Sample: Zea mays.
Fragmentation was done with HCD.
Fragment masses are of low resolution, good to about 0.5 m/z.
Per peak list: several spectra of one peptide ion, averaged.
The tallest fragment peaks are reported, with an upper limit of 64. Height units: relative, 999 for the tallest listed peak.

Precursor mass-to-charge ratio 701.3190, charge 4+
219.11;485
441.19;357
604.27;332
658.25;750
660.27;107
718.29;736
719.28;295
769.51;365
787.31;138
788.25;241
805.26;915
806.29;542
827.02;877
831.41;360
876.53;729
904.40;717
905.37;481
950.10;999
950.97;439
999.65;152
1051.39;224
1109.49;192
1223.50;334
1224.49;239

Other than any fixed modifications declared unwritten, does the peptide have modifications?
Negative.

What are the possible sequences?
  NHGSFDFVFVDADKDNYLNYHER - 0.99

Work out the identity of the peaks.
441.19 y(3); 604.27 y(4); 718.29 y(5); 831.41 y(6); 1223.50 y(9); 769.51 y(12)++; 827.02 y(13)++; 876.53 y(14)++; 950.10 y(15)++; 999.65 y(16)++; 658.25 b(6); 805.26 b(7); 904.40 b(8); 1051.39 b(9); 787.31 b(7)-H2O; 660.27 b(12)-NH3++ or b(12)-H2O++; 788.25 b(7)-NH3 or b(20)+++; 719.28 y(5) M+1; 806.29 b(7) M+1; 905.37 b(8) M+1; 1224.49 y(9) M+1